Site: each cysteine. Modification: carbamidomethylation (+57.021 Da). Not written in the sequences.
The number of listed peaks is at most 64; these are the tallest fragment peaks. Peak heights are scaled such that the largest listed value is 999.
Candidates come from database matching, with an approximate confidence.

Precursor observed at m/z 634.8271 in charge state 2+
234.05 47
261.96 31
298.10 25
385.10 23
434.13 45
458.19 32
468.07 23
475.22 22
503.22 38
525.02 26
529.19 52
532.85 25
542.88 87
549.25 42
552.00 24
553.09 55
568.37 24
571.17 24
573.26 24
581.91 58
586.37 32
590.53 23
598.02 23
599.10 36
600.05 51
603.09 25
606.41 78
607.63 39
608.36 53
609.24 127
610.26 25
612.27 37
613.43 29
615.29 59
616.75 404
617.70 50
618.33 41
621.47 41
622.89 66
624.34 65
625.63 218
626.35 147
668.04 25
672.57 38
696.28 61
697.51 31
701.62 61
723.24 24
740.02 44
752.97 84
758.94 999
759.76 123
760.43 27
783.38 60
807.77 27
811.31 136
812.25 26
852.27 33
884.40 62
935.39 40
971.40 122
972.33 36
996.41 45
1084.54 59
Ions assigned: y4 (434.13); y5 (549.25); y6 (696.28); y7 (783.38); y8 (884.40); y9 (971.40); y10 (1084.54); y10^2 (542.88); b6 (573.26); prec-18^2 (625.63); y9 13C (972.33)
Interpretation: ALLSTSFDSTAR
Match confidence: 0.99
Elemental formula: C54H89N15O20
Calculated monoisotopic mass: 1267.6408 Da
Precursor error: -0.9 ppm
Explained intensity: 18%
Bond coverage: 7 of 11
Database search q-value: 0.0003
Observed mass: 1267.640 Da

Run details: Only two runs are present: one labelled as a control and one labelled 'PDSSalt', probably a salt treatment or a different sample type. Enzymatic digestion was performed using trypsin. Tandem mass spectra were obtained by CID. Fragment m/z values are accurate only to about 0.5.